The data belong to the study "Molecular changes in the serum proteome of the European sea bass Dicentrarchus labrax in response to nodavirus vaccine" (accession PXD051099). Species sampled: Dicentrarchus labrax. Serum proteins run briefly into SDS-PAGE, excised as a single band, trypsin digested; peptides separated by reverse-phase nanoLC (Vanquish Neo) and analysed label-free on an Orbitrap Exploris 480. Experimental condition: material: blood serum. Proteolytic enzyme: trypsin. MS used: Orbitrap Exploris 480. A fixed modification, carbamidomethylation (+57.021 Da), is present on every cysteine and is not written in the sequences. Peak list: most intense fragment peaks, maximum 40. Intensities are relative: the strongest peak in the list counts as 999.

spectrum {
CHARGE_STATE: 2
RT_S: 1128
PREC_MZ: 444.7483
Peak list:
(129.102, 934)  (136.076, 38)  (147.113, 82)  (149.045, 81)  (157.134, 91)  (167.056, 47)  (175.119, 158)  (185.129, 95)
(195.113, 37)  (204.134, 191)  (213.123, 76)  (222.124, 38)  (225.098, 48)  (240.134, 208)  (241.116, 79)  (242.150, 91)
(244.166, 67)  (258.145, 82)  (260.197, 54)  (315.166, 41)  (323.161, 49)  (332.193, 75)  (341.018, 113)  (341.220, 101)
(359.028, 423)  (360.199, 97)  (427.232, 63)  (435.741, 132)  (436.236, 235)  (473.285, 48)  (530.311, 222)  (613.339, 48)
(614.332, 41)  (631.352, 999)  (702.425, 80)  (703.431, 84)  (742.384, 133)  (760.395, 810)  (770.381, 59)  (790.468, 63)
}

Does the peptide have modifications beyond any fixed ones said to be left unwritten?
No modifications to list.

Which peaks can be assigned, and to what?
m/z 157.134: int LA-CO
m/z 175.119: y1
m/z 185.129: int LA
m/z 240.134: b2-H2O
m/z 241.116: b2-NH3
m/z 242.150: int GLA
m/z 258.145: b2
m/z 360.199: y3
m/z 435.741: precursor-H2O^2
m/z 436.236: precursor-NH3^2
m/z 473.285: y4
m/z 613.339: y6-H2O
m/z 631.352: y6
m/z 742.384: y7-H2O
m/z 760.395: y7

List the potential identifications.
KETGLANR (confidence 0.99)